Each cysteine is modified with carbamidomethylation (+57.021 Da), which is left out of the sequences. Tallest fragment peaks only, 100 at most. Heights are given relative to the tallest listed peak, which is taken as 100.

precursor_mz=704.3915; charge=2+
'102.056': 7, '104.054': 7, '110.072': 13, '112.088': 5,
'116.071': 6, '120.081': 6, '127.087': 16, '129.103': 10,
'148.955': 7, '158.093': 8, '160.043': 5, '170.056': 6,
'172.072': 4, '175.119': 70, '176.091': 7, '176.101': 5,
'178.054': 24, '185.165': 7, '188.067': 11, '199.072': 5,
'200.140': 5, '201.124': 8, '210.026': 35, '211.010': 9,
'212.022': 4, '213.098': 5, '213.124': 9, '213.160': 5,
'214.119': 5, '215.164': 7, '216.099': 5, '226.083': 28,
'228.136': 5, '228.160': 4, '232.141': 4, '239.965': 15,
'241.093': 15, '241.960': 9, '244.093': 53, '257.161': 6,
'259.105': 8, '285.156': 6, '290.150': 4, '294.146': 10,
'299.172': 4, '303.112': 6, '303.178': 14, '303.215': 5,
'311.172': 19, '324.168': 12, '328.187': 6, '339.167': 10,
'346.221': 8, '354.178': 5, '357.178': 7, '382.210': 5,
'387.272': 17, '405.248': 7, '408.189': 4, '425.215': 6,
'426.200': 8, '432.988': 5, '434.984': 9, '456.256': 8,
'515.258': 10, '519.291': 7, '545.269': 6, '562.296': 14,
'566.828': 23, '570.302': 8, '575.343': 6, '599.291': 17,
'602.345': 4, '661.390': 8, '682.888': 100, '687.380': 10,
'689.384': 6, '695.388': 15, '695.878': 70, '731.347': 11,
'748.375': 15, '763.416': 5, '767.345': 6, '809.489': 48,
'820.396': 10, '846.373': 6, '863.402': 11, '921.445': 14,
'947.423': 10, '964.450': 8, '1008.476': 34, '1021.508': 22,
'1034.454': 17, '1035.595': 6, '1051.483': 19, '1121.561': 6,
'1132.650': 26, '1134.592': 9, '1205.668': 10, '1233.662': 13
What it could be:
#1 (+43.01)-GSAPSRPPVELVR (70%)
#2 none of these (30%)
Measured neutral mass: 1406.768 Da
Peak annotations: 102.056: Imm-E, 112.088: Imm-R-NH3, 158.093: y1-NH3, 170.056: b2-H2O, 175.119: y1, 188.067: b2, 241.093: b3-H2O, 257.161: y2-NH3, 259.105: b3, 387.272: y3, 405.248: y7 2+, 566.828: y10-NH3 2+, 575.343: y10 2+, 599.291: b6, 602.345: y11-NH3 2+, 695.388: prec-H2O 2+, 695.878: prec-NH3 2+, 809.489: y7, 1021.508: b10, 1035.595: y9-NH3, 1132.650: y10-NH3, 1134.592: b11, 1205.668: a12, 1233.662: b12

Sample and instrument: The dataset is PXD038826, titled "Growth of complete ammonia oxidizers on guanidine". The sample was obtained from Candidatus Nitrospira inopinata. Proteins were digested with trypsin. Recorded with HCD fragmentation (instrument: Q Exactive HF).